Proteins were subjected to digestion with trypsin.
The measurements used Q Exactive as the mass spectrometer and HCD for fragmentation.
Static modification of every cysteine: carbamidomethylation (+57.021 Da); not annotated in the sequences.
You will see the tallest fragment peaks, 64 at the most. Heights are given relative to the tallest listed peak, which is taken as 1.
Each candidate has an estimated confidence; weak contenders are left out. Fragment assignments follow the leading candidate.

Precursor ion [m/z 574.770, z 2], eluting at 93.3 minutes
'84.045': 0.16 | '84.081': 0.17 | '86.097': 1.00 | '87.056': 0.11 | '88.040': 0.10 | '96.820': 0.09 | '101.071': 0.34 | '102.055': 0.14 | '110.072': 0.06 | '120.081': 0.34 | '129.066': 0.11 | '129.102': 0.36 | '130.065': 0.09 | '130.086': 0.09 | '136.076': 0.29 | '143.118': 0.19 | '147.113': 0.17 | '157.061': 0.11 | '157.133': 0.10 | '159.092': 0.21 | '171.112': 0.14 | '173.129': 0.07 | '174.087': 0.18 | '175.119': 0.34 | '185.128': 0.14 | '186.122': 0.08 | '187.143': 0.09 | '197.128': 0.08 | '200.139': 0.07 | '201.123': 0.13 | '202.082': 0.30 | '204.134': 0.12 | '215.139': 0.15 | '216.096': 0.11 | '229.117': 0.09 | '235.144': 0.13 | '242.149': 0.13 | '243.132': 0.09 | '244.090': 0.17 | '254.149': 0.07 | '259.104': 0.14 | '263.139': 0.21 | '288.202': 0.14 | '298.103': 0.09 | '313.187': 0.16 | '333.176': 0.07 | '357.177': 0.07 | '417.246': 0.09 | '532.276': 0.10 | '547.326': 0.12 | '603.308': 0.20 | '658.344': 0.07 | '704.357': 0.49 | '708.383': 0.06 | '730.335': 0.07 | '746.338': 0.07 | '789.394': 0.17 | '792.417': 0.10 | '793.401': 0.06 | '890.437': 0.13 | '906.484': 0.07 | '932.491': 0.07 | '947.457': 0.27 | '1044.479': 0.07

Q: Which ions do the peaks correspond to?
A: {"175.12": "y1", "288.20": "y2", "417.25": "y3", "532.28": "y4", "603.31": "y5", "704.36": "y6", "890.44": "y7", "947.46": "y8", "202.08": "b2", "259.10": "b3", "87.06": "a1", "174.09": "a2", "84.05": "imm(E-H2O)", "86.10": "imm(L/I)", "88.04": "imm(D)", "102.06": "imm(E)", "159.09": "imm(W)"}

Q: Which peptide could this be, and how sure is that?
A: NSGWTADEIR
Confidence: firm
Alternative assignments: none in contention